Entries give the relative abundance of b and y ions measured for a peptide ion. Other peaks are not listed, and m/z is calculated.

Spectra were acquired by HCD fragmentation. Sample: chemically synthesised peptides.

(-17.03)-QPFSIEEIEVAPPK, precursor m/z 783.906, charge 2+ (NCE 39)
147.113	9	y1
209.092	14	b2
244.166	33	y2
341.218	100	y3
356.160	3	b3
412.255	15	y4
443.193	11	b4
556.277	4	b5
640.366	2	y6
685.319	4	b6
753.451	4	y7
814.362	2	b7
882.493	4	y8
1011.536	6	y9

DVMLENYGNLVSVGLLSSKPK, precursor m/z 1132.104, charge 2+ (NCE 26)
215.103	15	b2
244.166	53	y2
346.143	65	b3
372.261	12	y3
459.227	35	b4
459.293	15	y4
546.325	35	y5
588.270	26	b5
659.409	21	y6
699.919	3	y14++
702.313	18	b6
781.451	3	y15++
829.514	74	y8
838.473	15	y16++
865.376	41	b7
902.994	21	y17++
922.398	6	b8
928.583	24	y9
959.536	26	y18++
1015.615	100	y10
1025.056	26	y19++
1074.590	12	y20++
1114.683	53	y11
1149.525	38	b10
1227.767	15	y12
1248.593	21	b11
1341.810	15	y13
1398.832	71	y14
1561.895	26	y15
1675.938	35	y16
1804.980	12	y17

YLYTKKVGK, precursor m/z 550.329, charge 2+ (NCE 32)
147.113	8	y1
204.134	17	y2
277.155	49	b2
303.203	14	y3
330.724	3	y6++
412.255	47	y7++
431.298	24	y4
440.218	4	b3
468.797	30	y8++
559.393	22	y5
660.440	53	y6
797.456	5	b6
823.504	100	y7
896.524	5	b7
936.588	13	y8
953.545	3	b8

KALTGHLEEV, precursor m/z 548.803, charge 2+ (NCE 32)
118.086	31	y1
200.139	17	b2
247.129	13	y2
304.679	45	b6++
313.223	13	b3
361.221	37	b7++
376.171	7	y3
414.271	7	b4
425.743	100	b8++
471.293	9	b5
489.255	3	y4
490.264	83	b9++
608.352	92	b6
626.314	15	y5
683.336	19	y6
721.436	36	b7
784.384	25	y7
850.478	39	b8
897.468	35	y8
968.505	41	y9
979.521	15	b9

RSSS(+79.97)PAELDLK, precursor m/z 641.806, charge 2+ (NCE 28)
147.113	42	y1
244.140	6	b2
260.197	100	y2
331.172	3	b3
375.224	16	y3
488.308	15	y4
498.171	7	b4
512.211	2	b9++
617.350	7	y5
666.261	11	b6
785.440	46	y7
795.303	30	b7
908.387	12	b8
1023.414	84	b9
1136.498	17	b10

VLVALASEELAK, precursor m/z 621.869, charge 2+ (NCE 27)
147.113	3	y1
213.160	100	b2
218.150	5	y2
312.228	32	b3
331.234	4	y3
383.265	29	b4
430.740	5	y8++
460.277	5	y4
496.349	9	b5
515.793	7	y10++
567.386	4	b6
572.335	1	y11++
589.319	6	y5
676.351	29	y6
747.388	57	y7
860.472	40	y8
931.509	57	y9
1030.578	49	y10
1143.662	3	y11

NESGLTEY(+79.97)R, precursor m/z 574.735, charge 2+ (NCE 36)
175.119	19	y1
244.093	40	b2
324.623	1	y4++
331.125	6	b3
388.146	2	b4
418.149	41	y2
547.191	22	y3
648.239	83	y4
761.323	16	y5
818.344	55	y6
905.376	100	y7

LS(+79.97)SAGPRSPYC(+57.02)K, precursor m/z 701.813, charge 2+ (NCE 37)
147.113	49	y1
307.143	100	y2
454.226	4	y7++
470.207	8	y3
482.737	9	y8++
518.256	7	y9++
561.772	10	y10++
567.260	20	y4
654.292	13	y5
836.366	9	b8
907.445	32	y7
964.467	45	y8
1035.504	24	y9
1122.536	9	y10

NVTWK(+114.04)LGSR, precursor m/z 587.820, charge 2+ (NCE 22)
175.119	3	y1
214.119	43	b2
262.151	6	y2
315.166	11	b3
319.172	19	y3
430.741	3	y6++
432.257	19	y4
481.264	47	y7++
501.246	2	b4
530.799	21	y8++
674.394	23	y5
743.383	8	b5
856.468	9	b6
860.474	32	y6
913.489	3	b7
961.521	100	y7
1000.521	2	b8

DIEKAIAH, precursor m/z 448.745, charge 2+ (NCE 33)
156.077	100	y1
227.114	39	y2
229.118	21	b2
270.169	4	y5++
334.690	3	y6++
340.198	9	y3
358.161	4	b3
391.232	6	y7++
411.235	23	y4
486.256	3	b4
539.330	20	y5
557.293	9	b5
668.373	28	y6
670.377	4	b6
741.414	4	b7